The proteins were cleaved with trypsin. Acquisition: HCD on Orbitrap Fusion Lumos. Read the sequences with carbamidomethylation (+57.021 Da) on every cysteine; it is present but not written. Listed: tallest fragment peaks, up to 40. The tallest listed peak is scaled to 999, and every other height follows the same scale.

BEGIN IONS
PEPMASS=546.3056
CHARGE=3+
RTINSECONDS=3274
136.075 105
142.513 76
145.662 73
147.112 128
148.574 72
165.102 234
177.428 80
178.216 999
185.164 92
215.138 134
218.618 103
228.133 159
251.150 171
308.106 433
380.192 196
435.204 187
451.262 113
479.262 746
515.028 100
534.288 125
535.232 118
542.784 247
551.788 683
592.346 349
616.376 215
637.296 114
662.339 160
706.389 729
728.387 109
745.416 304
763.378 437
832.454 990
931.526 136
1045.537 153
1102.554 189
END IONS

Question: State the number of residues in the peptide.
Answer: Number of residues: 13.

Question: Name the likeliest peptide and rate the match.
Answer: HLEVLNVSENK[+114.0429]LK
Match confidence: 95%

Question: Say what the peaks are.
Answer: 832.454: y6 | 479.262: b4 | 706.389: b6 | 592.346: b5 | 745.416: y5 | 616.376: y4 | 380.192: b3 | 251.150: b2 | 228.133: internal LN | 931.526: y7 | 147.112: y1 | 728.387: y5-NH3